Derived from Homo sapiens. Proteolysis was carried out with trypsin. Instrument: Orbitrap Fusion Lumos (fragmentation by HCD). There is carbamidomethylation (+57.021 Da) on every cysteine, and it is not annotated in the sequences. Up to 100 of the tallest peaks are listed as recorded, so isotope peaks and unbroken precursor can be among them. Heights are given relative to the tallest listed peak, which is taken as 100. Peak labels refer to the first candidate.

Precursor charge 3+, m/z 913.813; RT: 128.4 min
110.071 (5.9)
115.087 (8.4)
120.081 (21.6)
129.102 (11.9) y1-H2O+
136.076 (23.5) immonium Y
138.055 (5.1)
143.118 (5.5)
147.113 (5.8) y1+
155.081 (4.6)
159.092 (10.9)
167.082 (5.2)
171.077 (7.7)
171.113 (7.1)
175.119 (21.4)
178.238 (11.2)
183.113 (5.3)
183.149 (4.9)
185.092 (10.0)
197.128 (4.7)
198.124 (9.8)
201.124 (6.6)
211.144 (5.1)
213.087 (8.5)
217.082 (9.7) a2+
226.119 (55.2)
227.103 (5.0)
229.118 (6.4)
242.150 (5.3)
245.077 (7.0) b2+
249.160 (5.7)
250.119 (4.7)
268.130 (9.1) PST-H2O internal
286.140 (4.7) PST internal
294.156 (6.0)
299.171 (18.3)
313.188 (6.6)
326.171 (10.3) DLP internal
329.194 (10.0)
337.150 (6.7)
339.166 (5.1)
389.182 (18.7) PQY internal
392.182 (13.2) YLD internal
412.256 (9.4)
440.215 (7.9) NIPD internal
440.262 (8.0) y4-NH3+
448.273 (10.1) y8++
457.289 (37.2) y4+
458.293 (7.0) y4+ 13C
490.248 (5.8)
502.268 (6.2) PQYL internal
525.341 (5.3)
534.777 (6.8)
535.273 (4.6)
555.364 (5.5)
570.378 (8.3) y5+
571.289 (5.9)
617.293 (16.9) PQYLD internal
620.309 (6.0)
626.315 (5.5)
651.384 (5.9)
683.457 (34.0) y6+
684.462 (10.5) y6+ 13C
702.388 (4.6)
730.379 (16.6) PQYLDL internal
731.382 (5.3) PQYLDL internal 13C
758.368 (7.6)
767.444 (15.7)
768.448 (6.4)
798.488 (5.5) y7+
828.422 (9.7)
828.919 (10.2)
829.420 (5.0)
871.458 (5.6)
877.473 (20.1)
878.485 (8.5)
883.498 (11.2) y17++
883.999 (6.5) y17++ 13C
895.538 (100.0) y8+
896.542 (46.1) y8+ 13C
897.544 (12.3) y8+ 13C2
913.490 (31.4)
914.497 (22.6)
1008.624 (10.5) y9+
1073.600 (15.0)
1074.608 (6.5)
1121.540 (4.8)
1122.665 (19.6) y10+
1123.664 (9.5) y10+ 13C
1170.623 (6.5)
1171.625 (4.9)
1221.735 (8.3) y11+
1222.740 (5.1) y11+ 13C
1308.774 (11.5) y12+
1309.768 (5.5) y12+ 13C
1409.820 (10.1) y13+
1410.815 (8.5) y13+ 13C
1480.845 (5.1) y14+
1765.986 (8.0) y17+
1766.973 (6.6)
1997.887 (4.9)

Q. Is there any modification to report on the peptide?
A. No modification to report.

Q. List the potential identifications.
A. {"DEPQYLDLPSTATSVNIPDLLPGRK": "secure, 99%"}

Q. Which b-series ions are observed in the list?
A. b2.

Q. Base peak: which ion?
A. m/z 895.538 corresponds to y8+, i.e. the last 8 residues (PDLLPGRK), charge 1+.